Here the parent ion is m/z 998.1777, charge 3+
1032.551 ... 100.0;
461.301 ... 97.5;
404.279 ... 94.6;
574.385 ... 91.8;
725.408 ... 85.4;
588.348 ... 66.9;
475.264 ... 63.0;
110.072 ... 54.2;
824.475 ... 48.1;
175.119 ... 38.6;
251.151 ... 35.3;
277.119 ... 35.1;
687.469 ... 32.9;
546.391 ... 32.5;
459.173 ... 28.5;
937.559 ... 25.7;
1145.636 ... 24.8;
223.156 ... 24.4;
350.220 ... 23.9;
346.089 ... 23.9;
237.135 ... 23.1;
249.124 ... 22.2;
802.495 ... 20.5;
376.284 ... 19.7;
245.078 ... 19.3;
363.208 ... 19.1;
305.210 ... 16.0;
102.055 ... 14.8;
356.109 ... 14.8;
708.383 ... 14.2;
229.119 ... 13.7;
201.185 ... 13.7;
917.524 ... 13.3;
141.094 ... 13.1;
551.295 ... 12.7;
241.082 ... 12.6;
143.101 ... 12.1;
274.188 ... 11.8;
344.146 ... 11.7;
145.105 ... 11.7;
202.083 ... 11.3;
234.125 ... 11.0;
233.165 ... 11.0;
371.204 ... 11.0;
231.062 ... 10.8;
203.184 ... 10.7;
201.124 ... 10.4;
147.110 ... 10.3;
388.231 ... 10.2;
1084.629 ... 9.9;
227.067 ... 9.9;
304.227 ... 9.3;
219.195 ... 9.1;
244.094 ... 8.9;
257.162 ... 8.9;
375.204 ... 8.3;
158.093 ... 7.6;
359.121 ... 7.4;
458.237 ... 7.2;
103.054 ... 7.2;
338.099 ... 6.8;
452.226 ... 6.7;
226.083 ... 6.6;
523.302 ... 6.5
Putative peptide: (+304.21)-VGIIDDDIFEEDENFLVHLSNVR (99%)
Mods: an iTRAQ 8-plex tag on the N-terminus | Chemical formula: C126[13C]7H206N33[15N]O44 | Theoretical neutral mass: 2991.5132 Da | Mass error: -0.7 ppm | Bonds covered: 17 of 22 | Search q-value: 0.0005
Marked peaks: imm(E) at 102.055; imm(H) at 110.072; y1-NH3 at 158.093; y1 at 175.119; internal LS at 201.124; internal SN at 202.083; internal HL-CO at 223.156; internal EN-H2O at 226.083; internal ED-H2O at 227.067; internal ID at 229.119; internal DD at 231.062; internal VH at 237.135; internal EN at 244.094; internal ED at 245.078; internal FE-CO at 249.124; internal HL at 251.151; y2-NH3 at 257.162; y2 at 274.188; internal FE at 277.119; tag ion at 305.210; internal IDD at 344.146; internal DDD at 346.089; internal LVH at 350.220; internal DEN at 359.121; y6++ at 363.208; y3-NH3 at 371.204; internal NFL at 375.204; a1 at 376.284; y3 at 388.231; b1 at 404.279; internal HLSN at 452.226; y4-NH3 at 458.237; internal IDDD at 459.173; b2 at 461.301; y4 at 475.264; a3 at 546.391; b3 at 574.385; y5 at 588.348; b4 at 687.469; y6-NH3 at 708.383; y6 at 725.408; b5 at 802.495; y7 at 824.475; b6 at 917.524; y8 at 937.559; b7 at 1032.551; y9 at 1084.629; b8 at 1145.636

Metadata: Taxonomy: Rattus rattus. Experimental condition: material: INS-1E insulinoma cells; strain: INS-1E. Proteins were cut into peptides with trypsin. Data were collected with HCD fragmentation on LTQ Orbitrap Velos.